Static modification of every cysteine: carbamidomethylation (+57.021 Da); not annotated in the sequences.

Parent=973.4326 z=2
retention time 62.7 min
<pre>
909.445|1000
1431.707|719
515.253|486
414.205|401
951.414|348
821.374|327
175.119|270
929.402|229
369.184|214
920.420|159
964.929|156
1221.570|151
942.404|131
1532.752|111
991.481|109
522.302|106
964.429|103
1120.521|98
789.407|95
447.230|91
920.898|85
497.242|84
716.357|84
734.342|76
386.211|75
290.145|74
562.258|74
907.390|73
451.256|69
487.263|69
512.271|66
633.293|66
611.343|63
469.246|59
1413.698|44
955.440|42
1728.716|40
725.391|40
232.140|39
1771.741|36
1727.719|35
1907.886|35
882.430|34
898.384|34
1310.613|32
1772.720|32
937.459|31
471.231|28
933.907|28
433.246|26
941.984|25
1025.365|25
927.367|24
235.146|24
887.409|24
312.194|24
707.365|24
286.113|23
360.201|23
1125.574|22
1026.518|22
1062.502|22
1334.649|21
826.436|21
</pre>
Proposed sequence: no confident match
Observed mass: 1944.851 Da

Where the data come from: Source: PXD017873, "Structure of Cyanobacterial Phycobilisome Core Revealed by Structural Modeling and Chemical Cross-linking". The specimen is from Synechocystis sp. PCC 6803 substr. GT-S. The study aims to model the structure of the cyanobacterial phycobilisome core and its coupling to the photosystems. Isolated phycobilisome core preparations were cross-linked with an isotope-coded cross-linker, and the cross-links were identified by mass spectrometry. The cross-link restraints were combined with homology modeling. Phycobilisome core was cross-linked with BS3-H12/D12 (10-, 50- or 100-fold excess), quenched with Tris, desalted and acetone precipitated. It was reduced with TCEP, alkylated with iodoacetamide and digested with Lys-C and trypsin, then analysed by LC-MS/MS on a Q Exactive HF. Experimental condition: treatment: BS3 chemical cross-linking. Protein cleavage by trypsin. Measurements were performed with Q Exactive HF as the instrument.